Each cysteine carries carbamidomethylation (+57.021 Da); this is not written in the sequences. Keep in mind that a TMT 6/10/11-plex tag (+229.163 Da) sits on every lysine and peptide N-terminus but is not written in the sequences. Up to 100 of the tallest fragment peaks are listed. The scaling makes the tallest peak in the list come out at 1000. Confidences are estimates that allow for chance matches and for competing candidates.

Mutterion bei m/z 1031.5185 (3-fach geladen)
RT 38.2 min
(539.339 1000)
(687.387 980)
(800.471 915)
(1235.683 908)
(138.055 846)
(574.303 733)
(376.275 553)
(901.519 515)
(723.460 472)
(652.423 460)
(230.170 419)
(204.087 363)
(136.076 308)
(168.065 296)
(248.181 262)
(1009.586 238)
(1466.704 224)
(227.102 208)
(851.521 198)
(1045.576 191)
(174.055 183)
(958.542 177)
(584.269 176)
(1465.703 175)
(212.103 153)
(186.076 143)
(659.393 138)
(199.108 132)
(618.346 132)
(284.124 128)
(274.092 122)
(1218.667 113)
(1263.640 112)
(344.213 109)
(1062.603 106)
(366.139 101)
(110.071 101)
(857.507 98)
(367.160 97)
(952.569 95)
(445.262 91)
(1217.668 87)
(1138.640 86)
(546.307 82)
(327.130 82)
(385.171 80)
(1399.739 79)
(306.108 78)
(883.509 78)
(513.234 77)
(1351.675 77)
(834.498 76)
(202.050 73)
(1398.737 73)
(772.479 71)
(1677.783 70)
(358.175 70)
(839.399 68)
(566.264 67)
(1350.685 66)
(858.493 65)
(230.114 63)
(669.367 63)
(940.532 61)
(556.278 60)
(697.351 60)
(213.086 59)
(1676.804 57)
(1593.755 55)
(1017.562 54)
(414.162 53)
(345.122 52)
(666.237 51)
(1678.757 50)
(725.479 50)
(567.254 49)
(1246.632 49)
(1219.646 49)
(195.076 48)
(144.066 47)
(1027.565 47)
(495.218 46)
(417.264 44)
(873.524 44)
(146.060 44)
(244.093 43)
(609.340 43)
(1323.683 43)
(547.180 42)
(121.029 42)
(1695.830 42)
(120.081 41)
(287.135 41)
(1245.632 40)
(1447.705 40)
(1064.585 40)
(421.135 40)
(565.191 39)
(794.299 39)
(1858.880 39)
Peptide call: NTEILTGSW(diox)SDQTYPEGTQAIYK
Confidence in the match: 90%
Elemental formula: C131[13C]8H212N30[15N]2O47; Precursor error: -1.8 ppm; Matched intensity: 73%; Backbone bonds with an ion: 22 of 22; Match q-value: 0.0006; Protein's organism: Homo sapiens; Measured neutral mass: 3091.534 Da
Fragment ions: imm(Y) (136.076); internal-PE-CO (199.108); internal-QT-H2O (212.103); internal-PE (227.102); internal-QT (230.114); intact tag (230.170); internal-DQ (244.093); internal-PEG (284.124); internal-GTQ (287.135); internal-SW(diox) (306.108); b1 (344.213); internal-GTQA (358.175); y1 (376.275); internal-PEGT (385.171); a2 (417.264); internal-W(diox)SD (421.135); b2 (445.262); internal-PEGTQ (513.234); y2 (539.339); a3 (546.307); b3 (574.303); internal-PEGTQA (584.269); y9-H2O 2+ (609.340); y9 2+ (618.346); y3 (652.423); a4 (659.393); b4 (687.387); y4 (723.460); a5 (772.479); b5 (800.471); y5-NH3 (834.498); y5 (851.521); a6 (873.524); b6-H2O (883.509); b6 (901.519); b7-H2O (940.532); y6 (952.569); b7 (958.542); y7 (1009.586); b8-H2O (1027.565); b8 (1045.576); y8 (1138.640); y9-H2O (1217.668); y9-NH3 (1218.667); y9 (1235.683); b9-H2O (1245.632); b9-H2O isotope (1246.632); b9 (1263.640); b10 (1350.685); y10 (1398.737); y10 isotope (1399.739); b11 (1465.703); b11 isotope (1466.704); b12 (1593.755); b13-H2O (1676.804); b13-NH3 (1677.783)

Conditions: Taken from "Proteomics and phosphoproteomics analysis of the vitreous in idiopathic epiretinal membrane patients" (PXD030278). Sample organism: Homo sapiens. Sample details: material: vitreous humor. The sample was digested using trypsin. Precursors were fragmented using HCD; instrument: Orbitrap Exploris 480.